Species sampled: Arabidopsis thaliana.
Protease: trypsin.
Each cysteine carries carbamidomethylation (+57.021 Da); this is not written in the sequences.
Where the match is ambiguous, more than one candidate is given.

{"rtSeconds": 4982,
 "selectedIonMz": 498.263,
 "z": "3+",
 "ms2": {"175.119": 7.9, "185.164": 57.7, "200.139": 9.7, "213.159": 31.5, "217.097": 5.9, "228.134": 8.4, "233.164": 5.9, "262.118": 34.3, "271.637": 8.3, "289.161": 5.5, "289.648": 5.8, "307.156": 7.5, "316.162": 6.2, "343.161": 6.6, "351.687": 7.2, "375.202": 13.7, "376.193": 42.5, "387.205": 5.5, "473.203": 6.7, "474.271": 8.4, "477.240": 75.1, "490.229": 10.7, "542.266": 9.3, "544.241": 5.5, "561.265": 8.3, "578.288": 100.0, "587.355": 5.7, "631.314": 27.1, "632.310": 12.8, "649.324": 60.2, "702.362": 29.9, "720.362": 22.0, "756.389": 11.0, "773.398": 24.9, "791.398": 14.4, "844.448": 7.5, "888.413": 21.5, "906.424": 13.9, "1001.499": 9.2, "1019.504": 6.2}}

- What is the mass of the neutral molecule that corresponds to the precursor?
  Result 1491.767 Da; calc: (m/z − 1.00728) × 3.

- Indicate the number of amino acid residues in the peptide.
  14 residues long.

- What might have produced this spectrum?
  VLFNLDAAATTSNR, probability 0.99

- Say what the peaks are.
  578.288 [y5], 477.240 [y4], 649.324 [y6], 185.164 [a2], 376.193 [y3], 262.118 [int FN], 213.159 [b2], 631.314 [y6-H2O], 720.362 [y7], 888.413 [y9-H2O], 791.398 [y8], 906.424 [y9], 375.202 [int LFN], 756.389 [b7-NH3], 490.229 [int FNLD], 200.139 [int NL-CO], 1001.499 [y10-H2O], 228.134 [int NL], 474.271 [b4], 561.265 [y5-NH3], 175.119 [y1], 844.448 [b8], 343.161 [int NLD], 1019.504 [y10], 316.162 [y6-H2O(2+)], 289.648 [y5(2+)], 587.355 [b5], 289.161 [y2]